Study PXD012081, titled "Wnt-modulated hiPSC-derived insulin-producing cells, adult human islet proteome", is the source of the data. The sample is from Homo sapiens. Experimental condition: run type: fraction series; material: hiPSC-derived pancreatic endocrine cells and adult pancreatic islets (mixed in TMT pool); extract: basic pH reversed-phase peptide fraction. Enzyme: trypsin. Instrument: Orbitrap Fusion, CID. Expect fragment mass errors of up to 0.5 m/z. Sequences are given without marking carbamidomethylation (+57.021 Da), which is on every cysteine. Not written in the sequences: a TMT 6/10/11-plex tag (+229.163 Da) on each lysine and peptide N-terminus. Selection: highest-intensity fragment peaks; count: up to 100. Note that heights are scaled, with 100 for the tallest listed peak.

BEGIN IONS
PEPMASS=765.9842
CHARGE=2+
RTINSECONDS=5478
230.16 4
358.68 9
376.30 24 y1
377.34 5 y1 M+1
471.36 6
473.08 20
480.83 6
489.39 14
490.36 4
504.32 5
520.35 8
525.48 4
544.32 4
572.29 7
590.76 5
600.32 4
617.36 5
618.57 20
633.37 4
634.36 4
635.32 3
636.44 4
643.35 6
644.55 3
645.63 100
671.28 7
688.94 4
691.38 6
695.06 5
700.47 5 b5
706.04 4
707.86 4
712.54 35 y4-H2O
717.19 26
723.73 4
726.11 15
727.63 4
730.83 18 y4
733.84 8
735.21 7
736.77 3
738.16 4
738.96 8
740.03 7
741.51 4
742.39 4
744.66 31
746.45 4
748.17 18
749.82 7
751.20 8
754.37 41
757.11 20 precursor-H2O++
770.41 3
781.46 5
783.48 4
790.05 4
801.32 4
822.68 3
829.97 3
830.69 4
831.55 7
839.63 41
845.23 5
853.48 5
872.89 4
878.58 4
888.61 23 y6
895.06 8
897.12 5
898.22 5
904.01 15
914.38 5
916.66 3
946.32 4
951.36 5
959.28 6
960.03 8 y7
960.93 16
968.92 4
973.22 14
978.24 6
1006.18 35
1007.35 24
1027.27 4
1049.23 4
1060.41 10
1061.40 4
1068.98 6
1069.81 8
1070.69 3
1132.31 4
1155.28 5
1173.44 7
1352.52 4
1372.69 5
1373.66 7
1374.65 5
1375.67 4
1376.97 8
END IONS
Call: QLTAGTLLQK
Probability correct: 99%
Close rivals: n/a
Mods: only the fixed ones
Molecular formula: C63[13C]8H125N15[15N]2O19
Calculated mass: 1529.9547 Da
Precursor error: -0.5 ppm
Matched intensity: 14%
Bond coverage: 5 of 9
Protein: E3 SUMO-protein ligase PIAS3 (PIAS3, Q9Y6X2)
Residues: 279-288
Taxon: Homo sapiens
Precursor neutral mass: 1529.954 Da
Order taken from the database: Q1-T3, L7-Q9